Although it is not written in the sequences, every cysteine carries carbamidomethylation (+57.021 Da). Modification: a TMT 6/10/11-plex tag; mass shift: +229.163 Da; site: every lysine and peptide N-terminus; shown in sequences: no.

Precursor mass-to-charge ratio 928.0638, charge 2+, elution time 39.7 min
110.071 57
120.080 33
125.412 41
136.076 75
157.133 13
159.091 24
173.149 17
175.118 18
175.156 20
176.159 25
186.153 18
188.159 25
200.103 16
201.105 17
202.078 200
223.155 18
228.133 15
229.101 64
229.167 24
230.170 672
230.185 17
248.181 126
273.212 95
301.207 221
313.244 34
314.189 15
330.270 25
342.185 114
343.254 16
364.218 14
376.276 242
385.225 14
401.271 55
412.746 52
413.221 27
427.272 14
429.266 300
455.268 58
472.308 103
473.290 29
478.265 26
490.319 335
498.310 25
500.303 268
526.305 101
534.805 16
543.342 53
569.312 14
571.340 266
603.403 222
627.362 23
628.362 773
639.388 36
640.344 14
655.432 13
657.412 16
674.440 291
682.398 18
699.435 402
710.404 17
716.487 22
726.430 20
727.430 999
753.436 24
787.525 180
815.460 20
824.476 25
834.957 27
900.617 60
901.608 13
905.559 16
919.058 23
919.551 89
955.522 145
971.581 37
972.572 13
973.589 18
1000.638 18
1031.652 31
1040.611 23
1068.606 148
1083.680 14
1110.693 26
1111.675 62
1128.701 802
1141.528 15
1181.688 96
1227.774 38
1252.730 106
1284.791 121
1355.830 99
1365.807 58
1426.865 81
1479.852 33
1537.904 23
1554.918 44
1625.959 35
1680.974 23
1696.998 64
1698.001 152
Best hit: AQAAGVPMIIAINK
Confidence in the match: about even
Lower-ranked matches: AQAAGVPMIIALNK, about even
Precursor neutral mass: 1854.113 Da
Fragment annotation for the first candidate: {"200.10": "internal QA", "201.11": "internal PM-CO", "228.13": "internal IN", "229.10": "internal PM", "230.17": "tag ion", "273.21": "a1", "301.21": "b1", "342.19": "internal PMI", "376.28": "y1", "401.27": "a2", "429.27": "b2", "455.27": "internal PMII", "472.31": "a3", "473.29": "y2-NH3", "490.32": "y2", "500.30": "b3", "526.31": "internal PMIIA", "543.34": "a4", "571.34": "b4", "603.40": "y3", "628.36": "b5", "639.39": "internal PMIIAI", "657.41": "y4-NH3", "674.44": "y4", "699.44": "a6", "710.40": "b6-NH3", "727.43": "b6", "787.53": "y5", "824.48": "b7", "919.06": "precursor-H2O^2+", "919.55": "precursor-NH3^2+", "955.52": "b8", "1031.65": "y7", "1040.61": "a9", "1068.61": "b9", "1111.68": "y8-NH3", "1128.70": "y8", "1181.69": "b10", "1227.77": "y9", "1252.73": "b11", "1284.79": "y10", "1355.83": "y11", "1365.81": "b12", "1426.87": "y12", "1479.85": "b13", "1537.90": "y13-NH3", "1554.92": "y13"}

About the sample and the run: Organism: Chryseobacterium sp. P567. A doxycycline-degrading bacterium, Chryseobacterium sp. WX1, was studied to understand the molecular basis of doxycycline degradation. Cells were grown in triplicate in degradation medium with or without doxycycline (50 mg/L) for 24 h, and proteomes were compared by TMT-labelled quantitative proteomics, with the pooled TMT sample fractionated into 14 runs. Sample conditions: strain: WX1; material: cells; time: 24 h; medium: doxycycline degradation medium. The digesting enzyme was trypsin. Note that the data were acquired on Orbitrap Exploris 480 with HCD fragmentation.